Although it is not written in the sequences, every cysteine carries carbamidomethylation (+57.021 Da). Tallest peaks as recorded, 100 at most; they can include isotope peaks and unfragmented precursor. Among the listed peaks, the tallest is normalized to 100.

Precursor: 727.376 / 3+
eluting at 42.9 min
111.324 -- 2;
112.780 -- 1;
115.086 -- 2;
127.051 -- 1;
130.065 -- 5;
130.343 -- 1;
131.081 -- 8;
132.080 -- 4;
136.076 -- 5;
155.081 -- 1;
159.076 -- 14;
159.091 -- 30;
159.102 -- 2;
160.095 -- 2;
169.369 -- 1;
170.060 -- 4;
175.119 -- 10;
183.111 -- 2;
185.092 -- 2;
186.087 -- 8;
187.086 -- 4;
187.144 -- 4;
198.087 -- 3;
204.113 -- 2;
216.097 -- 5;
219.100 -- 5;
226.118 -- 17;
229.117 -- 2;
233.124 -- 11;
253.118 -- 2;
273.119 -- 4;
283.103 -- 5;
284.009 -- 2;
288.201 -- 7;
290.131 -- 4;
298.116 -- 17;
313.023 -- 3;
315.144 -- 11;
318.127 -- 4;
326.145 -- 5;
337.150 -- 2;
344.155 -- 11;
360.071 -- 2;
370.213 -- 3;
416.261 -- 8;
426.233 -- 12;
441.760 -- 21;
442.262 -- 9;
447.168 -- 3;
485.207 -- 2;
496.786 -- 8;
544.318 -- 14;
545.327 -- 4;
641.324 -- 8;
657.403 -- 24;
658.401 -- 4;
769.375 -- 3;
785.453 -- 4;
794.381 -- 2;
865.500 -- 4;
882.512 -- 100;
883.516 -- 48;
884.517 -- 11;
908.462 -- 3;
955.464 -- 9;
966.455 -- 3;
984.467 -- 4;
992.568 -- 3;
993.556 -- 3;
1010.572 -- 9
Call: ASGQPSLQSQWQPQLQQLR (99%)
Elemental formula: C94H150N30O30; From protein: Ubiquitin-like protein 7 (UBL7, Q96S82); Organism: Homo sapiens; Measured neutral mass: 2179.106 Da; Order not fixed by the main ion series: A1-S2, P5-L7, S9-Q10
Peak labels: 175.12 [y1]; 288.20 [y2]; 416.26 [y3]; 544.32 [y4]; 657.40 [y5]; 785.45 [y6]; 882.51 [y7]; 441.76 [y7++]; 1010.57 [y8]; 159.08 [b2]; 216.10 [b3]; 344.16 [b4]; 641.32 [b7]; 769.38 [b8]; 984.47 [b10]; 993.56 [y8-NH3]; 198.09 [b3-H2O]; 326.15 [b4-H2O]; 966.46 [b10-H2O]; 131.08 [a2]; 185.09 [internal PS]; 186.09 [internal GQ]; 226.12 [internal QP]; 273.12 [internal SGQ]; 315.14 [internal QW]; 426.23 [internal QPSL]; 159.09 [imm. W]; 160.10 [imm. W M+1]; 442.26 [y7++ M+1]; 545.33 [y4 M+1]; 658.40 [y5 M+1]; 883.52 [y7 M+1]; 884.52 [y7 M+2]

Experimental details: Sample from Homo sapiens. Acquired with HCD fragmentation.